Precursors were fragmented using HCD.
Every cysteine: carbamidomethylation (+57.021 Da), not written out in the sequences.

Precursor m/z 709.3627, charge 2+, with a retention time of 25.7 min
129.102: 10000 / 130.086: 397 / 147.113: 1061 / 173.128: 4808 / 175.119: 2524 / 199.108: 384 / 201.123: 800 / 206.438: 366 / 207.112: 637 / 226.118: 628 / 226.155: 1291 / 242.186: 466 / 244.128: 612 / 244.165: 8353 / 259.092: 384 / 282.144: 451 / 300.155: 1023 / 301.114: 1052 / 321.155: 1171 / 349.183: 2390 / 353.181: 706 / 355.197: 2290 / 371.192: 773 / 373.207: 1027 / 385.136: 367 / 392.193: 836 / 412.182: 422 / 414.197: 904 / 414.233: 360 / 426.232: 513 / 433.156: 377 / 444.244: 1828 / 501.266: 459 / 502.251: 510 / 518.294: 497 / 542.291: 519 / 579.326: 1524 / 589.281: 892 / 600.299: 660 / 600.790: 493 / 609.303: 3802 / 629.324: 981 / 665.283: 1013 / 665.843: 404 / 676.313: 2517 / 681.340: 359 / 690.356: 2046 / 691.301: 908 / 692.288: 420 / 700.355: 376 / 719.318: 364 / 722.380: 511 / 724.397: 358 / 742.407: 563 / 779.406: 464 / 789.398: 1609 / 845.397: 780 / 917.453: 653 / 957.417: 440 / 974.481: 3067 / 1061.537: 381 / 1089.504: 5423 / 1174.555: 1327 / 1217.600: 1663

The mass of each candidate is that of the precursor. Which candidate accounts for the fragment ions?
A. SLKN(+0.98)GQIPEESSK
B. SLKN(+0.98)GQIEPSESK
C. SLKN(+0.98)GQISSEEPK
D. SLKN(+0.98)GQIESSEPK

Answer: C
Matched b and y ions stand at 14 for A, 14 for B, 19 for C and 17 for D.

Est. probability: 99%
Assigned peaks:
y_1-18 129.102
y_1-17 130.086
y_1 147.113
a_2 173.128
b_2 201.123
y_2-18 226.155
int. LK 242.186
int. KN(+0.98) 244.128
y_2 244.165
int. EE 259.092
int. N(+0.98)GQ 301.114
y_3-18 355.197
y_3 373.207
int. N(+0.98)GQI 414.197
int. LKN(+0.98)G 414.233
b_4-18 426.232
int. SSEE 433.156
b_4 444.244
b_5 501.266
y_4 502.251
y_5 589.281
y_11-18^2 600.299
y_11-17^2 600.790
y_11^2 609.303
b_6 629.324
y_12^2 665.843
y_6 676.313
prec-18^2 700.355
b_7-18 724.397
b_7 742.407
y_7 789.398
y_8 917.453
y_9 974.481
y_10 1089.504
b_11 1174.555
y_11 1217.600